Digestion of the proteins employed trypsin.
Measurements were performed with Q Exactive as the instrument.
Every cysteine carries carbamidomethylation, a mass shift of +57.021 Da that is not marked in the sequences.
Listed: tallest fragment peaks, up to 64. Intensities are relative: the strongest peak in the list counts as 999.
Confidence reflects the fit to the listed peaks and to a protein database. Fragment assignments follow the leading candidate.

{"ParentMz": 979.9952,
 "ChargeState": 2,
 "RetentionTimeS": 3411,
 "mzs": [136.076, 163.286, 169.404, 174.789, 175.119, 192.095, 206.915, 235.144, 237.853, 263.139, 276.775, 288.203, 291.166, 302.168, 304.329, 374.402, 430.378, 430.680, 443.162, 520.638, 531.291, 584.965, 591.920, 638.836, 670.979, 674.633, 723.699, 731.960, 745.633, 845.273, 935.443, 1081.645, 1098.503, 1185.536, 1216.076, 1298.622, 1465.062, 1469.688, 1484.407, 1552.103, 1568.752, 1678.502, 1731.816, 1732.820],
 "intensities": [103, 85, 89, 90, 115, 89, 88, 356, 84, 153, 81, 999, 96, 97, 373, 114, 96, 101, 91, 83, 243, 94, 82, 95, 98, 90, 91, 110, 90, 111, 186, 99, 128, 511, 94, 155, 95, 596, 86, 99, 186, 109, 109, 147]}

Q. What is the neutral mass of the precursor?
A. It comes to 1957.976 Da, via (m/z − 1.00728) × 2.

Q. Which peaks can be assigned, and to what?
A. 136.08 -> Imm-Y | 175.12 -> y1 | 235.14 -> VY-CO internal | 263.14 -> VY internal | 288.20 -> y2 | 531.29 -> y4 | 935.44 -> y8 | 1098.50 -> y9 | 1185.54 -> y10 | 1298.62 -> y11 | 1469.69 -> y13 | 1568.75 -> y14 | 1731.82 -> y15 | 1732.82 -> y15 M+1

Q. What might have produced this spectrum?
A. KVYVGNLSYSTTDQDLR (confidence 0.99)